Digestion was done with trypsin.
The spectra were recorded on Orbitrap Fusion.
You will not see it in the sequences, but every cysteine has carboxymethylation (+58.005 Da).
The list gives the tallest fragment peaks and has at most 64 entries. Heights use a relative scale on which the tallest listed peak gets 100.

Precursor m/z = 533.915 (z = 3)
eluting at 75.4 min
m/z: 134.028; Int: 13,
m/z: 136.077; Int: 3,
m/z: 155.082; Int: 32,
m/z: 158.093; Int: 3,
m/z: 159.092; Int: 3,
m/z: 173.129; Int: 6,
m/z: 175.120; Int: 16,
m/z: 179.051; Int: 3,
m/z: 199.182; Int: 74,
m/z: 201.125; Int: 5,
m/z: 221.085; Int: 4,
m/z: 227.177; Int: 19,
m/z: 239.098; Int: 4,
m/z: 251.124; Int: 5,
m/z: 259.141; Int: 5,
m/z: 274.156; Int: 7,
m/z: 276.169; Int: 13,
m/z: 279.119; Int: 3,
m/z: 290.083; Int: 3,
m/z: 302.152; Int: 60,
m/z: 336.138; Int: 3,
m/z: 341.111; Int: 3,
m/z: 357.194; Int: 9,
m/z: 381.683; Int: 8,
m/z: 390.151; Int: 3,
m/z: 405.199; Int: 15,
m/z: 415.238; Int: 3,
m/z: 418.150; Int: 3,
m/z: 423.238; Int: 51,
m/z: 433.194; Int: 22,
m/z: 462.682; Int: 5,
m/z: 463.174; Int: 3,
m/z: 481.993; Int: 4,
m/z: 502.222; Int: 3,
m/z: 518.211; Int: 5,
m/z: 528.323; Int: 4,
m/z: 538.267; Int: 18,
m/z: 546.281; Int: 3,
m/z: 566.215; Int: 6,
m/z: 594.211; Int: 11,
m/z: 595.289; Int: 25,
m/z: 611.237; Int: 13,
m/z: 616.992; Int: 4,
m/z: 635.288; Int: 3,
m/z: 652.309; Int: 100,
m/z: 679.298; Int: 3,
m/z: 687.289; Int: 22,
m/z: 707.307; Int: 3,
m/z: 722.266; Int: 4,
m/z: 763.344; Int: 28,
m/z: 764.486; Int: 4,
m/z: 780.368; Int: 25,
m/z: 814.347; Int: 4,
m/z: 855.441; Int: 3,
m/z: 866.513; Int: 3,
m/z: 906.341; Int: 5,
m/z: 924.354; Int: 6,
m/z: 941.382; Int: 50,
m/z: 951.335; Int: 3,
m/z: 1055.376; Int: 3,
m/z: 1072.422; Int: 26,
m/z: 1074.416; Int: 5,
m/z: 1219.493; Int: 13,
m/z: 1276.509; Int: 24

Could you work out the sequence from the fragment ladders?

Precursor neutral mass is 1598.723 Da (m/z 533.915, charge state 3+).

The y series goes from the C-terminus, and its starting value is water plus a proton (19.018):
y1 175.120: +156.102 = R
y2 276.169: +101.049 = T
y3 423.238: +147.069 = F
y4 538.267: +115.029 = D
y5 595.289: +57.022 = G
y6 652.309: +57.020 = G
y7 780.368: +128.059 = Q
y8 941.382: +161.014 = C(+58.01)
y9 1072.422: +131.040 = M
y10 1219.493: +147.071 = F
y11 1276.509: +57.016 = G
Delta (MH+ - last y): 323.22 = a stretch that the mass alone does not identify

b ladder, read from the N-terminal end, beginning with a proton (1.007):
b2 227.177: +226.170 = a mass that would fit L/I + L/I
b? 528.323: +301.146 = a stretch that the mass alone does not identify

Between the cleavages of b 227.177 and y 1276.509, by the precursor mass: 97.05 = P

These singly charged ions give only part of the sequence: [226.170]PGFMCQGGDFTR.

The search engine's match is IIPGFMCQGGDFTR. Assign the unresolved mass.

Gap 226.170 -> II (226.168)
Calculated mass 1598.722 Da; observed 1598.723 Da.

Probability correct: 99%
Annotated peaks: 155.082 -> internal PG, 158.093 -> y1-NH3, 175.120 -> y1, 199.182 -> a2, 227.177 -> b2, 251.124 -> internal FM-CO, 259.141 -> y2-NH3, 276.169 -> y2, 279.119 -> internal FM, 290.083 -> internal CQ, 302.152 -> internal PGF, 336.138 -> internal GFM, 381.683 -> y7-H2O++, 415.238 -> internal IPGF, 423.238 -> y3, 433.194 -> internal PGFM, 462.682 -> y8-NH3++, 528.323 -> b5, 538.267 -> y4, 594.211 -> internal PGFMC, 595.289 -> y5, 635.288 -> y6-NH3, 652.309 -> y6, 687.289 -> y12++, 722.266 -> internal PGFMCQ, 763.344 -> y7-NH3, 780.368 -> y7, 924.354 -> y8-NH3, 941.382 -> y8, 1072.422 -> y9, 1219.493 -> y10, 1276.509 -> y11